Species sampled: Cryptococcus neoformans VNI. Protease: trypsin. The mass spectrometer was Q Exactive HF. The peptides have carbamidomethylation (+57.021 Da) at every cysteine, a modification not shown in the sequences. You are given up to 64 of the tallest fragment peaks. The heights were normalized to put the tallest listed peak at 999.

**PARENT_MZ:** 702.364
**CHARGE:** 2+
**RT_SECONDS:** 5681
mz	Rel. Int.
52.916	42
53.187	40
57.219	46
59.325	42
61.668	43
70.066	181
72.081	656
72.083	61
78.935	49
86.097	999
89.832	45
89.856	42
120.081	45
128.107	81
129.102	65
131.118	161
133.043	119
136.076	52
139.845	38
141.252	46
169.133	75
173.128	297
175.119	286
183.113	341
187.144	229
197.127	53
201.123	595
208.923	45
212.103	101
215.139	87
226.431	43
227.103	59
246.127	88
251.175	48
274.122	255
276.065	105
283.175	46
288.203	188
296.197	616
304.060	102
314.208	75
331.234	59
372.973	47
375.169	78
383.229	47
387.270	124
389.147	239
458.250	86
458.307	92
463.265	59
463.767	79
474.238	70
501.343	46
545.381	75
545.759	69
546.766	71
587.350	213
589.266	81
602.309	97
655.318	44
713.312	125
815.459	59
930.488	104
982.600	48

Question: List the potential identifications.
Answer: {"VTLCDIDEAVIR": "99%"}

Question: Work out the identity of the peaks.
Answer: 86.10 -> L/I immonium, 72.08 -> V immonium, 296.20 -> b3-H2O, 201.12 -> b2, 183.11 -> b2-H2O, 173.13 -> a2, 175.12 -> y1, 274.12 -> int(LC), 389.15 -> int(LCD), 187.14 -> int(TL-CO), 587.35 -> y5, 288.20 -> y2, 387.27 -> y3, 133.04 -> C(cam) immonium, 276.07 -> int(CD), 930.49 -> y8, 602.31 -> y10++, 458.31 -> y4, 246.13 -> int(LC-CO), 215.14 -> int(TL), 589.27 -> b5, 375.17 -> int(TLC), 314.21 -> b3, 474.24 -> b4, 545.76 -> y9++, 815.46 -> y7, 197.13 -> int(TL-H2O)